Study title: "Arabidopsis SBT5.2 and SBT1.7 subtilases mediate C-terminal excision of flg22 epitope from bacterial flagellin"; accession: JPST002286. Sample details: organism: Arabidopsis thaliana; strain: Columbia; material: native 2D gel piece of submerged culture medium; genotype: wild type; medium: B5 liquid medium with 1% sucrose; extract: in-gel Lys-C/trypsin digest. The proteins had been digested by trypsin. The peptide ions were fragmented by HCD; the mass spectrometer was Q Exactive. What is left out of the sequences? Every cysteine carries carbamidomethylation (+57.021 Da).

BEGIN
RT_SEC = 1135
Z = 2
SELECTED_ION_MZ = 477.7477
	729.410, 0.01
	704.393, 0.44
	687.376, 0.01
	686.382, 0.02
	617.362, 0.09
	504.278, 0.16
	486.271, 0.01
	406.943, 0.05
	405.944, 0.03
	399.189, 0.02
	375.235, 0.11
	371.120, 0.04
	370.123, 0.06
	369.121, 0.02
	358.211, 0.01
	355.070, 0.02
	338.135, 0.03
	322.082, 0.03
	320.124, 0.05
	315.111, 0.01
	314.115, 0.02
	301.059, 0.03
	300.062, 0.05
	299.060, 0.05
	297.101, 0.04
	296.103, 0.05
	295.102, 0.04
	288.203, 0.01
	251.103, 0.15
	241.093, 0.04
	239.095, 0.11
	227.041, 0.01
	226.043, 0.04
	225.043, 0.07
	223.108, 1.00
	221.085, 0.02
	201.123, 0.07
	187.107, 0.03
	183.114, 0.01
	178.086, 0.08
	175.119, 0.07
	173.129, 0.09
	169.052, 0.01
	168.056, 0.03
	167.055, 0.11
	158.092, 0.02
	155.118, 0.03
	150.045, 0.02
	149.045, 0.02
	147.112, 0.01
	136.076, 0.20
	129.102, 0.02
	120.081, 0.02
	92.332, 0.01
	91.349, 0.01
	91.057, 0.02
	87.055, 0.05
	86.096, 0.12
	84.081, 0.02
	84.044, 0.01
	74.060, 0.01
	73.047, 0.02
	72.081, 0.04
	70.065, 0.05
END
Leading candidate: SYSLESIR (firm)
Modified residues: none
Mass error: -1.0 ppm
Residues whose order the peaks leave open: S1-Y2
Identified fragments: y1 at 175.119, y2 at 288.203, y3 at 375.235, y4 at 504.278, y5 at 617.362, y6 at 704.393, b2 at 251.103, b3 at 338.135, y1-NH3 at 158.092, y3-NH3 at 358.211, y4-H2O at 486.271, y6-H2O at 686.382, b3-H2O at 320.124, a2 at 223.108, SL-CO internal at 173.129, SL-H2O internal at 183.114, SL internal at 201.123, E-H2O immonium at 84.044, L/I immonium at 86.096, Y immonium at 136.076